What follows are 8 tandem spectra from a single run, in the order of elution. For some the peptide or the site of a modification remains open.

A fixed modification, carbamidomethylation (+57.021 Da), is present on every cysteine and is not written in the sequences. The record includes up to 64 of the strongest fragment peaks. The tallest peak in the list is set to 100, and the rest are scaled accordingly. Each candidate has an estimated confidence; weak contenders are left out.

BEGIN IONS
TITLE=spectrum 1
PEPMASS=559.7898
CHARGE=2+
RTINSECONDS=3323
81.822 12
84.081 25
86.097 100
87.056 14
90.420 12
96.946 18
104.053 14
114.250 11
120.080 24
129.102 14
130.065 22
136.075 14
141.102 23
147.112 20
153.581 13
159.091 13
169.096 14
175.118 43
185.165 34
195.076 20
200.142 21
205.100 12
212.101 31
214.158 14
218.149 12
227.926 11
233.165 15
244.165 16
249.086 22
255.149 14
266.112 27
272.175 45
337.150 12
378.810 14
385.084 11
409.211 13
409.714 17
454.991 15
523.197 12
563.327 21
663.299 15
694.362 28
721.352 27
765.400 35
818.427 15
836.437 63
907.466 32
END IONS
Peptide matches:
#1 NPAAAMQFLR | almost certain, 99%
Mods: none
Mass error: -4.6 ppm
Cleavages seen: 6 of 9
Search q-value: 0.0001
Fragment matches:
- L/I immonium, 86.097
- a1, 87.056
- M immonium, 104.053
- F immonium, 120.080
- internal-PA-CO, 141.102
- internal-PA, 169.096
- y1, 175.118
- b2-NH3, 195.076
- b2, 212.101
- b3-NH3, 266.112
- b4-NH3, 337.150
- y4, 563.327
- y5, 694.362
- y6, 765.400
- y7, 836.437
- y8, 907.466

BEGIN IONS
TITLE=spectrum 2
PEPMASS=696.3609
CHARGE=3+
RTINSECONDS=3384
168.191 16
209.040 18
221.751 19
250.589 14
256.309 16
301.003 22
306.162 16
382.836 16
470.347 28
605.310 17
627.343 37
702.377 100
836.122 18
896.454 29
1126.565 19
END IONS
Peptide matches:
#1 VRIEEPGDTQFLPGSQVSK | about even, 60%
Fragment matches:
- b5, 627.343
- y7, 702.377
- b8, 896.454

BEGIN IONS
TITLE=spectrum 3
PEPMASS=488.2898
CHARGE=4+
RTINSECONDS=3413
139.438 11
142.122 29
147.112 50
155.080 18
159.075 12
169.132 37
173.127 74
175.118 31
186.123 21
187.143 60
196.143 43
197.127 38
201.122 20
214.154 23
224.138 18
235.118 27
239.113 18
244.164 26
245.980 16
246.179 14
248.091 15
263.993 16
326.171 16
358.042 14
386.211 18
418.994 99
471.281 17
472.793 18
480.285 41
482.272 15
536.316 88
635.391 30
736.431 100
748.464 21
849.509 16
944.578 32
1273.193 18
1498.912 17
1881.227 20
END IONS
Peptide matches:
#1 ITGITHPTGKPVEILFVK | highly likely, 90%
Mods: none
Mass error: -2.5 ppm
Cleavages seen: 6 of 17
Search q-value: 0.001
Fragment matches:
- y1, 147.112
- a2, 187.143
- y3^2, 197.127
- a3, 244.164
- y2, 246.179
- internal-PVE, 326.171
- y8^2, 472.793
- b14^3, 482.272
- y6, 748.464
- y8, 944.578

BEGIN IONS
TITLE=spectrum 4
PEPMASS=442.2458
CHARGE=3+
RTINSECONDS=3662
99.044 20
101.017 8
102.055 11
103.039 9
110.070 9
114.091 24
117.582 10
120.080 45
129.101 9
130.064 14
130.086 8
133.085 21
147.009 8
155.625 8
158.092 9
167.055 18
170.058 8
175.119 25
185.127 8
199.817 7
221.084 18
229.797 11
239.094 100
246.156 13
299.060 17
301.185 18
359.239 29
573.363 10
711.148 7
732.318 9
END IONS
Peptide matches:
#1 KM[Oxidation]ISFETLLAR | highly likely, 90%
Mods: oxidation on M2
Mass error: -4.9 ppm
Cleavages seen: 4 of 10
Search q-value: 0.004
Fragment matches:
- E immonium, 102.055
- F immonium, 120.080
- y1-NH3, 158.092
- y1, 175.119
- y2, 246.156
- y3, 359.239
- y5, 573.363

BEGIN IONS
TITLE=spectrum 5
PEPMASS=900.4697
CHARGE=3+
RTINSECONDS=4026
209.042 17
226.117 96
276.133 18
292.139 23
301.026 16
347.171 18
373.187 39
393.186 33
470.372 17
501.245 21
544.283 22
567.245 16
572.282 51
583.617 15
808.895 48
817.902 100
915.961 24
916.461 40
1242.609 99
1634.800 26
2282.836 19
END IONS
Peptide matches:
#1 LAPQFQAIPVPGHTPGSHALLYNDR | about even, 60%
Fragment matches:
- internal-PQ, 226.117
- internal-QF, 276.133
- internal-PGH, 292.139
- internal-FQA, 347.171
- internal-PQF, 373.187
- internal-PGHT, 393.186
- internal-PQFQ, 501.245
- y4, 567.245
- internal-PQFQA, 572.282
- y15-H2O^2, 808.895
- y15^2, 817.902
- y17^2, 915.961
- y17^2 iso1, 916.461
- y11, 1242.609
- y15, 1634.800

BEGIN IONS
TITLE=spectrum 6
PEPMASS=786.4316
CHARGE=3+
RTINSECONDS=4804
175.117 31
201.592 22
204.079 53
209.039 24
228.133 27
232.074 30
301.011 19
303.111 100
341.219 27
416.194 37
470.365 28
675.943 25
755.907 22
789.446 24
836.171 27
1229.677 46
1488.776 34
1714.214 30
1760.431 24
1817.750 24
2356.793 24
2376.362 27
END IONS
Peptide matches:
#1 CAALLNLLGTTGGINVQGETVKK | highly likely, 90%
Mods: only the fixed ones
Mass error: -2.3 ppm
Cleavages seen: 5 of 22
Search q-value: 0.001
Fragment matches:
- a2, 204.079
- internal-LN, 228.133
- b2, 232.074
- b3, 303.111
- internal-LLN, 341.219
- b4, 416.194
- y7, 789.446
- y12, 1229.677

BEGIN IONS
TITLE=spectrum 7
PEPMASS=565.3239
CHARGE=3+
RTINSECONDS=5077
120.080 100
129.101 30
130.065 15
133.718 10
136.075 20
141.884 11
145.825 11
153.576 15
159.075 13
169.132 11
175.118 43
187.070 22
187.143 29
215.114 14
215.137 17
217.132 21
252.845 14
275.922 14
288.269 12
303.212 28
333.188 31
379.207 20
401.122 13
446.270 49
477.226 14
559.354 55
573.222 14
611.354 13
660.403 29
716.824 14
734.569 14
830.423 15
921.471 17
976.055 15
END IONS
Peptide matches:
#1 DALVHTLGNLTLLTGR | highly likely, 90%
Mods: none
Mass error: -1.4 ppm
Cleavages seen: 7 of 15
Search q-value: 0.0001
Fragment matches:
- a2, 159.075
- y1, 175.118
- b2, 187.070
- y2-NH3, 215.114
- y3, 333.188
- y4, 446.270
- y5, 559.354
- y6, 660.403
- b9, 921.471

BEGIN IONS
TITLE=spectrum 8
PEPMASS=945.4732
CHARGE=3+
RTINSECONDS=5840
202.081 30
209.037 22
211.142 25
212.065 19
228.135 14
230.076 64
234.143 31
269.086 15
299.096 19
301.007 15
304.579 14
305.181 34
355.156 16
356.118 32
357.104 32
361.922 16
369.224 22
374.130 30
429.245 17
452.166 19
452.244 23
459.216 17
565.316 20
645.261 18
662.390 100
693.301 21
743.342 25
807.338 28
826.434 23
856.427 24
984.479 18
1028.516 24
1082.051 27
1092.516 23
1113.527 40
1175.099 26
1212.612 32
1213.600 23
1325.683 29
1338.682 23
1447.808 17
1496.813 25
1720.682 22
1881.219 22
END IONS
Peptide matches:
#1 DNSGLNASSVLSGHGILVCQYPLFASK | highly likely, 90%
Mods: only the fixed ones
Mass error: -3.2 ppm
Cleavages seen: 10 of 26
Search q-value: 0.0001
Fragment matches:
- a2, 202.081
- internal-PL, 211.142
- b2-H2O, 212.065
- internal-LN, 228.135
- b2, 230.076
- y2, 234.143
- b3-H2O, 299.096
- y3, 305.181
- b4-H2O, 356.118
- b4-NH3, 357.104
- b4, 374.130
- internal-PLFA, 429.245
- y4, 452.244
- y6, 662.390
- y20^2, 1082.051
- y9, 1113.527
- y10, 1212.612
- y11, 1325.683

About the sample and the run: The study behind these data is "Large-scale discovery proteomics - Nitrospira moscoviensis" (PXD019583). Sample from Nitrospira moscoviensis. Sample conditions: run type: fraction series; strain: M-1; genome: NZ_CP011801.1; material: cells; medium: NOB mineral salts medium with nitrite; setting: membrane bioreactor, steady state; extract: soluble protein fraction, high pH reversed-phase fractionated; fraction: high pH fraction 7. The sample was digested using trypsin. The measurements were made on Q Exactive.